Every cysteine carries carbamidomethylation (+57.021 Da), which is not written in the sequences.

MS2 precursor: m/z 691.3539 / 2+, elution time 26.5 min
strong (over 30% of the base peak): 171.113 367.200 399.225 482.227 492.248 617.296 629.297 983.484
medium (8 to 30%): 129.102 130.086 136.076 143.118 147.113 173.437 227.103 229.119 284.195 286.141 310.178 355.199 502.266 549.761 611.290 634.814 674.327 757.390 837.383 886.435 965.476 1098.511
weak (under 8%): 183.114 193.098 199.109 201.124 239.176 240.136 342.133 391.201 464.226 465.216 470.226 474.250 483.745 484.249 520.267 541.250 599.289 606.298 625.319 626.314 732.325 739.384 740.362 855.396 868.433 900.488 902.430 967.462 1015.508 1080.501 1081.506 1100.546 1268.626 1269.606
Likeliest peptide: LGLDPEKFN[Deamidated]GYK [firm, 99%]
PTMs: deamidation on N9
Calculated monoisotopic mass: 1380.6925 Da
Matched intensity: 86%
Bonds covered: 11 of 11
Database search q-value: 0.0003
Organism: Fusobacterium nucleatum
Order taken from the database: none
Matched peaks: y1-H2O at 129.102; y1-NH3 at 130.086; imm Y at 136.076; a2 at 143.118; y1 at 147.113; b2 at 171.113; int(PE-CO) at 199.109; int(LD-CO) at 201.124; int(PE) at 227.103; int(LD) at 229.119; b3 at 284.195; int(GLD) at 286.141; y2 at 310.178; int(DPE) at 342.133; int(PEK) at 355.199; y3 at 367.200; int(KFN[Deamidated]) at 391.201; b4 at 399.225; int(DPEK) at 470.226; y4 at 482.227; y8²⁺ at 492.248; int(PEKF) at 502.266; y9-NH3²⁺ at 541.250; y9²⁺ at 549.761; y10²⁺ at 606.298; int(PEKFN[Deamidated]) at 617.296; b6 at 625.319; y5 at 629.297; y11²⁺ at 634.814; y6-NH3 at 740.362; y6 at 757.390; y7-H2O at 868.433; y7 at 886.435; b8 at 900.488; y8-H2O at 965.476; y8 at 983.484; b9 at 1015.508; y9-H2O at 1080.501; y9-H2O+i at 1081.506; y9 at 1098.511; y11 at 1268.626

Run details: The material is from Fusobacterium nucleatum subsp. nucleatum ATCC 23726. Sample details: strain: ATCC 23726. The enzyme used for digestion was trypsin. The mass spectrometer used was Orbitrap Fusion, with HCD as the fragmentation method.